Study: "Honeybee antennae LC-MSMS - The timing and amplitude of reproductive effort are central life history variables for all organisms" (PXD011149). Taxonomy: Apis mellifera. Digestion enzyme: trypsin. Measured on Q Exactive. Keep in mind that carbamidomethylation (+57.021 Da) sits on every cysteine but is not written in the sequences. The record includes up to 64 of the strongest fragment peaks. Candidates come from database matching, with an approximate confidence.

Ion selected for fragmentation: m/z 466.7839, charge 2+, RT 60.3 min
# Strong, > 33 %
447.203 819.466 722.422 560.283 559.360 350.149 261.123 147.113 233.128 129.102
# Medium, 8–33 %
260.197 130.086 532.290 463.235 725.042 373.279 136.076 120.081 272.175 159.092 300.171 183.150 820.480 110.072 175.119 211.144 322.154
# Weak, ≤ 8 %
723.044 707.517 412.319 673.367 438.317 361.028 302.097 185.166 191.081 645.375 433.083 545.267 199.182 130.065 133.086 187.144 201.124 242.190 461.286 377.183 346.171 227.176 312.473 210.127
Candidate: LPYWIIK
Confidence in the match: very strong, 99%
Other contenders: n/a
Mods: none; Elemental formula: C49H73N9O9; Monoisotopic mass: 931.5531 Da; Precursor error: +0.1 ppm; Source protein: Cysteine proteinase CG12163 isoform X1 (408851, A0A7M7GV42); Location: 844-850; Precursor neutral mass: 931.553 Da
Peak identities:
mz,ion
129.10,y1-H2O
130.09,y1-NH3
136.08,imm Y
147.11,y1
159.09,imm W
183.15,a2
199.18,int II-CO
211.14,b2
227.18,int II
233.13,int PY-CO
260.20,y2
261.12,int PY
272.18,int WI-CO
300.17,int WI
322.15,int YW-CO
350.15,int YW
373.28,y3
447.20,int PYW
463.24,int YWI
532.29,a4
559.36,y4
560.28,b4
645.38,a5
673.37,b5
722.42,y5
819.47,y6